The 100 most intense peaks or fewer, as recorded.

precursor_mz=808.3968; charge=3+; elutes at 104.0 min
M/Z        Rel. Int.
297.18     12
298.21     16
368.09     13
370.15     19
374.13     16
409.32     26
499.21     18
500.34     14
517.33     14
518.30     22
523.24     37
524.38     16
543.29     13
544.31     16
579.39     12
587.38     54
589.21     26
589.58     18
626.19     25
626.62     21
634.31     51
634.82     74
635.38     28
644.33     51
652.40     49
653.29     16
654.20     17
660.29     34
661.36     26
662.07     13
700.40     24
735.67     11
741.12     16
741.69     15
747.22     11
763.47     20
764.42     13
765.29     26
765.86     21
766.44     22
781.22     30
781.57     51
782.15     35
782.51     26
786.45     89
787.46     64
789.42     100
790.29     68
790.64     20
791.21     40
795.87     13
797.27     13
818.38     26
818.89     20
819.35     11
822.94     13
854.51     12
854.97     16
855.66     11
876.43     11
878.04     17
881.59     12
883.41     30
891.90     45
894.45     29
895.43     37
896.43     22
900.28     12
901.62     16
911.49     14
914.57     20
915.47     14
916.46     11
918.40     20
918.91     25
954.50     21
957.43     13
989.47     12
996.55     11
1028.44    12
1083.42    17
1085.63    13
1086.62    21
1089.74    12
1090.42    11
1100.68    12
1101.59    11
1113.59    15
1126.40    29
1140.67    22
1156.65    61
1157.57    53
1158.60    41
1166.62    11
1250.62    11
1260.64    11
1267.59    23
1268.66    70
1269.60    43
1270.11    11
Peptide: FIDAAAAEPAAGAPYLLEENYAR - almost certain
Modifications: none | Precursor error: -4.9 ppm | Explained intensity: 27% | Backbone bonds with an ion: 14 of 22 | Protein match: DUF3419 family protein (AB1Y20_011509, A0AB34IK01) | Residues: 271-293 | Measured neutral mass: 2422.169 Da
Assigned peaks: 409.32 y3 +YAR; 523.24 y4 +N; 652.40 y5 +E; 781.57 y6 +E; 894.45 y7 +L; 1267.59 y10 +PYL; 518.30 b5; 589.21 b6 +A; 660.29 b7 +A; 789.42 b8 +E; 957.43 b10 +PA; 1028.44 b11 +A; 1085.63 b12 +G; 543.29 b12²⁺; 1156.65 b13 +A; 1089.74 b21²⁺; 876.43 y7-H2O; 634.31 y10²⁺ or y5-H2O; 989.47 y19²⁺ or y8-H2O; 524.38 y4+i; 653.29 y5+i; 1157.57 b13+i

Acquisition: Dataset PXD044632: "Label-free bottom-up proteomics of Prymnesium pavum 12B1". Organism of origin: Prymnesium parvum. Conditions of this sample: strain: 12B1; material: lyophilized cell pellet; extract: tryptic peptides (urea/SDS lysate). The proteins underwent trypsin digestion. The instrument in this experiment was Orbitrap Fusion; ions were fragmented by CID. The fragment scans are low resolution (about ±0.5 m/z).